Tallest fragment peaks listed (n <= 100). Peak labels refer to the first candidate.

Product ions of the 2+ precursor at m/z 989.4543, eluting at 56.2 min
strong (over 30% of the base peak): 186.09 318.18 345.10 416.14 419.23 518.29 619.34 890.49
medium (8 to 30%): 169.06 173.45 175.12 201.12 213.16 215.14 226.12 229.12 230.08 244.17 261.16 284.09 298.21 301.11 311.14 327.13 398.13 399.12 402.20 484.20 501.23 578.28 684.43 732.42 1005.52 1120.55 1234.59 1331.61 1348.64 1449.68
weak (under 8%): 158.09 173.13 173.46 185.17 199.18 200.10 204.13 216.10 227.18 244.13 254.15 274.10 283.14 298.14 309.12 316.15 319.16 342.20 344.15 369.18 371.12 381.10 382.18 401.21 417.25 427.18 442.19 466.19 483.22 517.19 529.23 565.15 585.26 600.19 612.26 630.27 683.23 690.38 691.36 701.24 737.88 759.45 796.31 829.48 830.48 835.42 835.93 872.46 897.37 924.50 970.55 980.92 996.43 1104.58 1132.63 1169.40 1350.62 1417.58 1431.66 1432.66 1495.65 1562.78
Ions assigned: 419.23 = y4+, 619.34 = y6+, 416.14 = b4+, 890.49 = y9+, 186.09 = b2+, 318.18 = y3+, 518.29 = y5+, 345.10 = internal-NDD, 399.12 = b4-NH3+, 1449.68 = y14+, 301.11 = b3+, 1005.52 = y10+, 732.42 = y7+, 1234.59 = y12+, 230.08 = internal-ND, 501.23 = a5+, 1120.55 = y11+, 1348.64 = y13+, 215.14 = internal-IT, 261.16 = y2+, 201.12 = internal-TV, 169.06 = b2-NH3+, 284.09 = b3-NH3+, 402.20 = y4-NH3+, 398.13 = b4-H2O+, 1331.61 = y13-NH3+, 229.12 = internal-DI, 1432.66 = y14-NH3+, 244.13 = y2-NH3+, 274.10 = internal-DGT, 529.23 = b5+, 344.15 = internal-DDI, 1431.66 = y14-H2O+, 173.13 = internal-TV-CO, 401.21 = y4-H2O+, 158.09 = a2+, 630.27 = b6+, 612.26 = b6-H2O+, 216.10 = internal-TN
What it could be:
1. ANDDITNNDDGTITVTGNK (very high)
Formula: C78H128N24O36 | Matched intensity: 66% | Bonds covered: 15 of 18 | Protein match: Autotransporter domain-containing protein (HMPREF0397_1624, D5REI9) | Position in protein: 553-571 | Taxon: Fusobacterium nucleatum | Observed mass: 1976.894 Da

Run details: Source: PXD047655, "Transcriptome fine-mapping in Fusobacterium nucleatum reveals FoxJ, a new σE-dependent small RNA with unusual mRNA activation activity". The sample was taken from Fusobacterium nucleatum subsp. nucleatum ATCC 23726. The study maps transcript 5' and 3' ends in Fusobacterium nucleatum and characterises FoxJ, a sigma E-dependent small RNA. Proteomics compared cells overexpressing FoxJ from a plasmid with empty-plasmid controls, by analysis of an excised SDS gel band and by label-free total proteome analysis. Sample conditions: strain: ATCC 23726; material: cells; genome: NZ_CP028109.1. Peptides were produced with trypsin as the protease. The measurements used Orbitrap Fusion as the mass spectrometer and HCD for fragmentation.